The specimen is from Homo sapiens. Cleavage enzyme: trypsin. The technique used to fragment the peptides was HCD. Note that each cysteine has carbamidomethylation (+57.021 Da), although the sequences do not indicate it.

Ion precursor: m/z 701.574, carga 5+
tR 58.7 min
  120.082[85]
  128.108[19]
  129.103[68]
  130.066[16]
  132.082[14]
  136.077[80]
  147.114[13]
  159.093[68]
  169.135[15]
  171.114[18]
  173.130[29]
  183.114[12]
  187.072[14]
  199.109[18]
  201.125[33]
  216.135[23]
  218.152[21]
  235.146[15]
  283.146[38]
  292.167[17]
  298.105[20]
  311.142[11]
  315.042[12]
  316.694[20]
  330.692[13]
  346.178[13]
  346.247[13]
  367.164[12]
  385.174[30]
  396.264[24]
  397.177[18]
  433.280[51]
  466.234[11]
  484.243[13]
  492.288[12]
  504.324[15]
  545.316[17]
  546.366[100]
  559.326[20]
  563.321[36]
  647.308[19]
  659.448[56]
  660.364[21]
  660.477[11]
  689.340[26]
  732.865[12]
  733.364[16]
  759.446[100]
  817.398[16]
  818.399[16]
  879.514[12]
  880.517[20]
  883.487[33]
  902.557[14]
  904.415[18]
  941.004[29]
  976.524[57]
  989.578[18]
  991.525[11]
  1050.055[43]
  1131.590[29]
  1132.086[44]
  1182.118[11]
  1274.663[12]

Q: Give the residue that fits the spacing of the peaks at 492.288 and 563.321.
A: Observed 71.033, residue mass 71.037, matched to alanine (A).

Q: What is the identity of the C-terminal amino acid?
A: It is lysine (K).

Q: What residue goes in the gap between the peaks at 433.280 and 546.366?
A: The peaks are 113.086 apart, matching leucine or isoleucine (L/I) with residue mass 113.084.

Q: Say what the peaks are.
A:
147.114 y1
218.152 y2
346.247 y3
433.280 y4
546.366 y5
659.448 y6
902.557 y8
989.578 y9
883.487 y16 2+
941.004 y17 2+
976.524 y18 2+
1050.055 y19 2+
1131.590 y20 2+
201.125 b2
492.288 b4
563.321 b5
330.692 b6 2+
759.446 b7
129.103 y1-H2O
183.114 b2-H2O
346.178 b3-H2O
545.316 b5-H2O
173.130 a2
171.114 internal PT-CO
187.072 internal GE
199.109 internal PT
216.135 internal SK
283.146 internal YF-CO
292.167 internal YK
311.142 internal YF
385.174 internal PTGE
396.264 internal KAPV
484.243 internal PTGEV
647.308 internal PTGEVY
120.082 immonium F
136.077 immonium Y
159.093 immonium W
1132.086 y20 2+ M+1

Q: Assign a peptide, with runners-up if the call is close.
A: VTYKAPVPTGEVYFADSFDRGTLSGWILSKAK
Reliability: high, 99%

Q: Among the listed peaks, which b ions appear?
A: b2, b4, b5, b6 and b7.

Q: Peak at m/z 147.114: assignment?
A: m/z: 147.114 | Ion: y1 | Description: the last residue (K), charge 1+

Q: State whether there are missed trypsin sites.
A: 3 in total, after K4, R20 and K30.